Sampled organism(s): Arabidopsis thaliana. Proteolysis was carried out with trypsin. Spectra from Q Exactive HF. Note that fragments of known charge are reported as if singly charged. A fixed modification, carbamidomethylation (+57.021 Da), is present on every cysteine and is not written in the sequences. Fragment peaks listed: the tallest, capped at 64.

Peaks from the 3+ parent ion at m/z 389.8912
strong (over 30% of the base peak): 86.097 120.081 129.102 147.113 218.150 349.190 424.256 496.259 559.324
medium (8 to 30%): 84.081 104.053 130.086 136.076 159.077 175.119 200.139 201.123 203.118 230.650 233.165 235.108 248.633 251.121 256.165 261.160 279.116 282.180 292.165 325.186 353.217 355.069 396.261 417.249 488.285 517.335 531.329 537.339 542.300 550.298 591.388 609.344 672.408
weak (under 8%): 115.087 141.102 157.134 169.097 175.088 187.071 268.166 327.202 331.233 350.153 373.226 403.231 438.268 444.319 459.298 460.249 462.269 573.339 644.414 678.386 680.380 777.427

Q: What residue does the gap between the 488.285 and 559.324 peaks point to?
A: Difference 71.039, in line with alanine (A) (residue mass 71.037).

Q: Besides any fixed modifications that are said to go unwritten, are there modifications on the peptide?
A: No, nothing to report.

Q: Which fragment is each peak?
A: y1+ at 147.11, y2+ at 218.15, y3+ at 349.19, y4+ at 496.26, y4++ at 248.63, y5+ at 609.34, y6+ at 680.38, y7+ at 777.43, b2+ at 292.17, b4+ at 488.29, b5+ at 559.32, b6+ at 672.41, y1-H2O+ at 129.10, y1-NH3+ at 130.09, y2-H2O+ at 200.14, y2-NH3+ at 201.12, b3-H2O+ at 373.23, b5-NH3+ at 542.30, a5+ at 531.33, a6+ at 644.41, int. PA-CO at 141.10, int. PA at 169.10, int. LF-CO at 233.17, int. FM-CO at 251.12, int. LF at 261.16, int. VPA at 268.17, int. FM at 279.12, int. PAL at 282.18, int. FMA at 350.15, int. KVPA at 396.26, imm(K-NH3) at 84.08, imm(L/I) at 86.10, imm(M) at 104.05, imm(F) at 120.08, imm(Y) at 136.08

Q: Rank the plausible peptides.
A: YKVPALFMAK
Posterior probability: 99%

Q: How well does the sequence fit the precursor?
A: Calc. m/z 389.8913, error -0.4 ppm.

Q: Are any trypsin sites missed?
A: Cleavage did not occur after K2; the total is 1.

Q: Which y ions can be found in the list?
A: y1, y2, y3, y4, y5, y6 and y7.